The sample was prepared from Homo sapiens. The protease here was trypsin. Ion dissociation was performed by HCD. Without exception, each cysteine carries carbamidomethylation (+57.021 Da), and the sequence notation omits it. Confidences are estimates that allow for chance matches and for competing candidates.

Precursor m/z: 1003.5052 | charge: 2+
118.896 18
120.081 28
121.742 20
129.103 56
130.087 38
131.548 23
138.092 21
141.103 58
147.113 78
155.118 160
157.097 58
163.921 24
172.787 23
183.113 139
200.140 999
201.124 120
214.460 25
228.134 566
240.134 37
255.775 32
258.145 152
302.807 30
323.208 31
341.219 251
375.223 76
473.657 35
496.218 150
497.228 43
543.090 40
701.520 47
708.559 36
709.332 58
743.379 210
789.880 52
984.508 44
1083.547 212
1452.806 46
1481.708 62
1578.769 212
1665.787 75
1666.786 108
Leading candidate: NIISPPWDFREFEVEK
Estimated confidence: 0.90
Chemical formula: C94H136N22O27
Theoretical neutral mass: 2004.9945 Da
Precursor error: +0.7 ppm
Protein match: Cell division cycle protein 16 homolog (CDC16, Q13042)
Protein positions: 557-572
Neutral mass: 2004.996 Da
Order not fixed by the main ion series: N1-I2, P6-D8, F9-E13, V14-E15
Ion assignments:
| m/z | ion |
|---|---|
| 120.081 | immonium F |
| 129.103 | y1-H2O |
| 130.087 | y1-NH3 |
| 147.113 | y1 |
| 183.113 | IS-H2O internal |
| 200.140 | a2 |
| 201.124 | IS internal |
| 228.134 | b2 |
| 258.145 | y2-H2O |
| 323.208 | b3-H2O |
| 341.219 | b3 |
| 375.223 | y3 |
| 496.218 | PPWD internal |
| 789.880 | y12 2+ |
| 1083.547 | y8 |
| 1481.708 | y11 |
| 1578.769 | y12 |
| 1665.787 | y13 |
| 1666.786 | y13 isotope |